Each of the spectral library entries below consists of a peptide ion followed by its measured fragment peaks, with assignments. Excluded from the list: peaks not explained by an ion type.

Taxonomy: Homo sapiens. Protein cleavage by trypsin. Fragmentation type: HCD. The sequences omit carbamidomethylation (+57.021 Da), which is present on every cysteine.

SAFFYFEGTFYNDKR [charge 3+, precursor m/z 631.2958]
120.08 | 100 imm. F / 131.08 | 28 a2 / 136.08 | 23 imm. Y / 159.08 | 19 b2 / 175.12 | 9 y1 /
191.12 | 3 int(AF-CO) / 219.11 | 3 int(AF) / 249.12 | 5 int(TF) / 267.15 | 26 int(FF-CO) / 277.12 | 6 int(FE) /
283.15 | 37 int(FY-CO) / 295.15 | 18 int(FF) / 303.21 | 35 y2 / 306.15 | 22 b3 / 311.14 | 20 int(FY) /
458.21 | 7 int(FFY) / 500.75 | 6 y8²⁺ / 532.29 | 11 y4 / 556.26 | 7 y9-H2O²⁺ / 565.27 | 9 y9²⁺ /
638.80 | 29 y10²⁺ / 695.35 | 14 y5 / 720.34 | 29 y11²⁺ / 793.87 | 16 y12²⁺ / 842.42 | 21 y6 /
867.40 | 7 y13²⁺ / 943.47 | 7 y7 / 1000.49 | 33 y8 / 1111.53 | 6 y9-H2O / 1129.54 | 26 y9 /
1276.59 | 13 y10 / 1439.66 | 6 y11
Probability correct: 99%